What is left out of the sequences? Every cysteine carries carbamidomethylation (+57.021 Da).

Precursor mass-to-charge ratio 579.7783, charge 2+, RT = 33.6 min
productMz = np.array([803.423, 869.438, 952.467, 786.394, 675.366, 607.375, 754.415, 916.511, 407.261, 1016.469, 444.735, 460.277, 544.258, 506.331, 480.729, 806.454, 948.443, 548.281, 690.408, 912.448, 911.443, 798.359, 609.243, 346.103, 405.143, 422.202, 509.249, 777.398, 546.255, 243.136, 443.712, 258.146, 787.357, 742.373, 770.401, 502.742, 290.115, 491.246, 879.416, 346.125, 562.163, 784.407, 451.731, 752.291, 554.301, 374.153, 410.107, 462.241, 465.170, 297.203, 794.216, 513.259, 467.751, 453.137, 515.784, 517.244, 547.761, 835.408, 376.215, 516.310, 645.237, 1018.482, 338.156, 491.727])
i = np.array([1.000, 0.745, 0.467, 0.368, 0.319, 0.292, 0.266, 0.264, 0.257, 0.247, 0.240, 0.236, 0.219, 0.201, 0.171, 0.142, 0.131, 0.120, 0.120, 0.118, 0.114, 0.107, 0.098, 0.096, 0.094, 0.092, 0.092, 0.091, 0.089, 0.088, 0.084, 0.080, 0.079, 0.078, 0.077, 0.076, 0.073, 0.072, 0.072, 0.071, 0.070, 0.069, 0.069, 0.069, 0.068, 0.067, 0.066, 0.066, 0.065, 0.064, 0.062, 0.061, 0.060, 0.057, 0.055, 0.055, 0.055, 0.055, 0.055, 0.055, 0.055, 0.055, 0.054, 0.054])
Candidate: AAM[Oxidation]DM[Oxidation]TVFLK (confidence 0.99)
Elemental formula: C50H83N11O16S2 | Monoisotopic mass: 1157.5461 Da | Explained intensity: 28% | Backbone bonds with an ion: 7 of 9 | Protein: Unconventional myosin-Vb (MYO5B, A0A3Q1MKF2) | Species: Bos taurus | Neutral mass: 1157.542 Da
Fragment assignments: {"290.115": "b3", "405.143": "b4", "407.261": "y3", "506.331": "y4", "544.258": "y9^2+", "607.375": "y5", "752.291": "b7", "754.415": "y6", "869.438": "y7", "948.443": "b9-64", "1016.469": "y8"}

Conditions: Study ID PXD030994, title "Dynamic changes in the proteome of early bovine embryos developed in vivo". Source species: Bos taurus. Recorded for this sample: strain: Holstein (donor dams); material: pooled embryos; setting: developed in vivo; time: 8-12 cell stage. Protease: trypsin. The mass spectrometer was timsTOF Pro.